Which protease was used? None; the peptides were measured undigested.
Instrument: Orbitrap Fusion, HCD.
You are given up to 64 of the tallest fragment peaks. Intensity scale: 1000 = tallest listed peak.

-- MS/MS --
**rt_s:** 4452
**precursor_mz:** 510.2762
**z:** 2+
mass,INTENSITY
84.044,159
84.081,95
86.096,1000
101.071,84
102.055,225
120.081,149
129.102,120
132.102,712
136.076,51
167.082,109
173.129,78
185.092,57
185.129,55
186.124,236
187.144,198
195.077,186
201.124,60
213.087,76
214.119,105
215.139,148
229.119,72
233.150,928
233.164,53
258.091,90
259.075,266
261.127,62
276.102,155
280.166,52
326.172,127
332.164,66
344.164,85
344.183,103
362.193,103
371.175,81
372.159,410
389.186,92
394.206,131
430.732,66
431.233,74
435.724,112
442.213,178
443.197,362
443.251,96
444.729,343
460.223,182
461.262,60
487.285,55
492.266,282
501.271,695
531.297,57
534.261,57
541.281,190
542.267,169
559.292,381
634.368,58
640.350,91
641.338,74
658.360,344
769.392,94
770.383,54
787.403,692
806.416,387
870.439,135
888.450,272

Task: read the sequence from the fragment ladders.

At charge 2+, a precursor m/z of 510.2762 gives a neutral mass of 1018.538 Da.

y ions in order from the C-terminus, measured from water plus a proton (19.018):
y1 132.102: +113.084 = L/I
y2 233.150: +101.048 = T
y3 362.193: +129.043 = E
y4 461.262: +99.069 = V
From the last y ion to the whole peptide (MH+): 558.28 = residues not identified by this step

Stepping through the b ions from the N-terminus, beginning from a proton (1.007):
b2 276.102: +275.095 = a gap that fits M(+15.99) + Q (order open)
b3 389.186: +113.084 = L/I
b4 460.223: +71.037 = A
b5 559.292: +99.069 = V
b6 658.360: +99.068 = V
b7 787.403: +129.043 = E
b8 888.450: +101.047 = T
Delta mass, final b ion to full peptide (MH+ minus water): 113.08 = L/I

The steps fix <275.095>LAVVETL, where a mass stands for residues that they leave open. Any L could be I.

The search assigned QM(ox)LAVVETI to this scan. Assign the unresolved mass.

QM(ox) weighs 275.094, for the gap of 275.095.
Calculated mass 1018.537 Da; observed 1018.538 Da.

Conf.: very strong
Ion assignments:
* 86.096 = imm(L/I)
* 233.150 = y2
* 132.102 = y1
* 501.271 = prec-H2O^2
* 787.403 = b7
* 372.159 = b3-NH3
* 559.292 = b5
* 443.197 = b4-NH3
* 658.360 = b6
* 888.450 = b8
* 259.075 = b2-NH3
* 102.055 = imm(E)
* 541.281 = b5-H2O
* 460.223 = b4
* 442.213 = b4-H2O
* 542.267 = b5-NH3
* 84.044 = imm(E-H2O)
* 276.102 = b2
* 215.139 = y2-H2O
* 870.439 = b8-H2O
* 344.183 = y3-H2O
* 362.193 = y3
* 443.251 = y4-H2O
* 769.392 = b7-H2O
* 389.186 = b3
* 640.350 = b6-H2O
* 258.091 = b2-H2O
* 101.071 = a1
* 371.175 = b3-H2O
* 641.338 = b6-NH3
* 431.233 = int. M(ox)LAV
* 229.119 = int. VE
* 332.164 = int. M(ox)LA
* 261.127 = int. M(ox)L
* 201.124 = int. VE-CO
* 461.262 = y4
* 531.297 = a5
* 185.129 = int. LA
* 770.383 = b7-NH3